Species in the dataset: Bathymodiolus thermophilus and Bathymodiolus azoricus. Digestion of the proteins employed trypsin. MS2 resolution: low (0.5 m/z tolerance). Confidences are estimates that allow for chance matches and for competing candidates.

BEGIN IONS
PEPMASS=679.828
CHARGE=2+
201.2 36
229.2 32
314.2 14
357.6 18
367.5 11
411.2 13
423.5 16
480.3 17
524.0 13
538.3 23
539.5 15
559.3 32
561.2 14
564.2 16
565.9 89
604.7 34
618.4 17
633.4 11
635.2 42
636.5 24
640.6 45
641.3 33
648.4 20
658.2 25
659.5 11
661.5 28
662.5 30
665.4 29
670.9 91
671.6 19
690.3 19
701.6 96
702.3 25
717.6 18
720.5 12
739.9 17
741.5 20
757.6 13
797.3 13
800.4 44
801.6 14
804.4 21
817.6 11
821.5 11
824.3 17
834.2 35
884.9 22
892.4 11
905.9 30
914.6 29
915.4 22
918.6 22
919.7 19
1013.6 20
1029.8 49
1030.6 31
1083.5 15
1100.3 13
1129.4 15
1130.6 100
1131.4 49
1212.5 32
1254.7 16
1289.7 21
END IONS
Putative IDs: {"DITDNVYDYLK": "99%"}
Modified residues: none
Formula: C61H91N13O22
Monoisotopic mass: 1357.6402 Da
Matched intensity: 50%
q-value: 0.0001
Observed mass: 1357.641 Da
Order not fixed by the main ion series: D1-I2, Y9-L10
Assignments: 1130.6 [y9+], 701.6 [y5+], 670.9 [precursor-H2O++], 565.9 [y9++], 1029.8 [y8+], 1131.4 [y9+ isotope], 800.4 [y6+], 201.2 [a2+], 229.2 [b2+], 559.3 [b5+], 1212.5 [b10+], 1030.6 [y8+ isotope], 914.6 [y7+], 658.2 [b6+], 538.3 [y4+], 915.4 [y7+ isotope], 918.6 [b8-H2O+], 804.4 [b7-NH3+], 423.5 [y3+], 801.6 [y6+ isotope], 821.5 [b7+]